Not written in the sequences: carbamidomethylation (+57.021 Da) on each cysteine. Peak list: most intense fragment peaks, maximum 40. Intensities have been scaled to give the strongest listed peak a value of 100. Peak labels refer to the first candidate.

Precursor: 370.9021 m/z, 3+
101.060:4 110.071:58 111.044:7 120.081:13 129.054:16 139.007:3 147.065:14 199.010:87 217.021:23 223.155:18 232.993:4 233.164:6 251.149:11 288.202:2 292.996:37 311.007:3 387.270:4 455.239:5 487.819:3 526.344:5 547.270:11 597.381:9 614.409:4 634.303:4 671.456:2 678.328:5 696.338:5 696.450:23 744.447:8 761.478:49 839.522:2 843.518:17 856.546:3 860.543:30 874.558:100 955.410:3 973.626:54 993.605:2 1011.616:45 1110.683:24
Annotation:
110.071: immonium H
120.081: immonium F
223.155: a2
251.149: b2
387.270: y3
455.239: b4
526.344: y4-NH3
696.450: y6-NH3
843.518: y7-NH3
860.543: y7
973.626: y8
993.605: b8
1110.683: precursor
Call: HLFGLRIRV
Estimated confidence: 99%
Lower-ranked matches: none close
Formula: C52H87N17O10 | Calculated monoisotopic mass: 1109.6822 Da | Precursor mass error: +2.1 ppm | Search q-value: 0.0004 | Precursor neutral mass: 1109.684 Da

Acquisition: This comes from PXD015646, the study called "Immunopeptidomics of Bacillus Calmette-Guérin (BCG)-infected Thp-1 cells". Sample conditions: organism: Homo sapiens infected with Mycobacterium bovis BCG; strain: THP-1; material: macrophage-like cells (PMA-differentiated); treatment: infection with BCG-GFP; extract: HLA class I-bound peptides (W6/32 immunoprecipitation); fraction: pooled odd HPLC fractions. These peptides were analyzed without prior protease digestion. Recorded on Orbitrap Fusion Lumos.